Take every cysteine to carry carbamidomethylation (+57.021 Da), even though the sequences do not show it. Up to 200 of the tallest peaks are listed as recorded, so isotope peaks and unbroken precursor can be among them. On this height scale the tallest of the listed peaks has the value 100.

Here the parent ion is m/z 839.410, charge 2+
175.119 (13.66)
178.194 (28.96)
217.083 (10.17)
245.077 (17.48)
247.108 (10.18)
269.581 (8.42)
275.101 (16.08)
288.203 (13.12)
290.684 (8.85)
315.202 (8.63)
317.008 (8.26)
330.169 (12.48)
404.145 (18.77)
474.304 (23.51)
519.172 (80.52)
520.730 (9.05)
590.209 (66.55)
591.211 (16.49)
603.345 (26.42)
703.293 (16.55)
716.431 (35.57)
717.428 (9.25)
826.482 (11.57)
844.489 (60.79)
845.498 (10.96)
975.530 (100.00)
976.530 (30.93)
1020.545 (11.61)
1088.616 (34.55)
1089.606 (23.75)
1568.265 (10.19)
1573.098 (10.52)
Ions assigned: 175.119 y1 +R, 288.203 y2 +L, 474.304 y4 +SV, 603.345 y5 +E, 716.431 y6 +L, 844.489 y7 +Q, 975.530 y8 +M, 1088.616 y9 +L, 275.101 b2 +[Gln->pyro-Glu]-QY, 404.145 b3 +E, 519.172 b4 +D, 590.209 b5 +A, 703.293 b6 +L, 826.482 y7-H2O, 247.108 a2, 217.083 int(ES), 245.077 int(ED), 591.211 b5 iso1, 717.428 y6 iso1, 845.498 y7 iso1, 976.530 y8 iso1
Call: [Gln->pyro-Glu]-QYEDALMQLESVLR
Confidence: firm
Modifications: cyclisation to pyroglutamate on the N-terminus | Calculated mass: 1676.8080 Da | Cleavages seen: 11 of 13 | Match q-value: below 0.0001 | Organism: Homo sapiens | Stretches of unproven order: Q1-Y2, S11-V12

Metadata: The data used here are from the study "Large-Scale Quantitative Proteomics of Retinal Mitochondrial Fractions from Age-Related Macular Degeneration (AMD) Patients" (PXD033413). The origin of the sample is Homo sapiens. The sample: material: retinal pigment epithelium, organelle-enriched fraction; clinical group: early AMD (Minnesota Grading System stage 2). The protein sample was treated with trypsin for digestion. MS/MS acquired on Orbitrap Fusion Lumos.